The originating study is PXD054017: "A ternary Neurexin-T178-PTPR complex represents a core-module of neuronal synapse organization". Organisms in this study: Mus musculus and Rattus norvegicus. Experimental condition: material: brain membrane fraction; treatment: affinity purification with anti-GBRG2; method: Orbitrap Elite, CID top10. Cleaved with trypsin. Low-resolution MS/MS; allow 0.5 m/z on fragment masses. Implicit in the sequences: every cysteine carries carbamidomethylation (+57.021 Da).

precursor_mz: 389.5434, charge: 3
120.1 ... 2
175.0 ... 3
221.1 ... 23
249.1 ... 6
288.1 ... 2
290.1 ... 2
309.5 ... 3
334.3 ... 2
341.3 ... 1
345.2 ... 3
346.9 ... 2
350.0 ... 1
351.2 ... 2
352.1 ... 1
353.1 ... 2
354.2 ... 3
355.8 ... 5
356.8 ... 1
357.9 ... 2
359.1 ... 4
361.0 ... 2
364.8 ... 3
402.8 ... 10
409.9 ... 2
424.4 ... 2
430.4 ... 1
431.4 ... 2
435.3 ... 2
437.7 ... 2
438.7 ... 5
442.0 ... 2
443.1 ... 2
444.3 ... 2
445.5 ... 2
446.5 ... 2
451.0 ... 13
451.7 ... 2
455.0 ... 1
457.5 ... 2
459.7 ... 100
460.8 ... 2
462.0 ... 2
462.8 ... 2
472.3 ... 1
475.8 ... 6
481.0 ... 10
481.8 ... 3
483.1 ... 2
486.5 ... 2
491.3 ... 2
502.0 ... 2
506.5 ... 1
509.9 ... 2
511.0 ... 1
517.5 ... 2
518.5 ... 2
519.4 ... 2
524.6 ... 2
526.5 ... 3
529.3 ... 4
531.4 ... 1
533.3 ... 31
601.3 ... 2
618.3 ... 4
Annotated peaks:
mz,ion
175.0,y_1
359.1,y_6^2
402.8,y_7^2
459.7,y_8^2
533.3,y_9^2
249.1,b_2
345.2,b_3-18
221.1,a_2
451.0,y_8-18^2 or y_8-17^2
Possible peptides:
1. TFNSVSKIDR - secure, 99%
Modified residues: none | Molecular formula: C50H83N15O17 | Monoisotopic mass: 1165.6091 Da | Precursor mass error: -0.7 ppm | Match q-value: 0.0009 | Measured neutral mass: 1165.608 Da | Order not fixed by the main ion series: V5-D9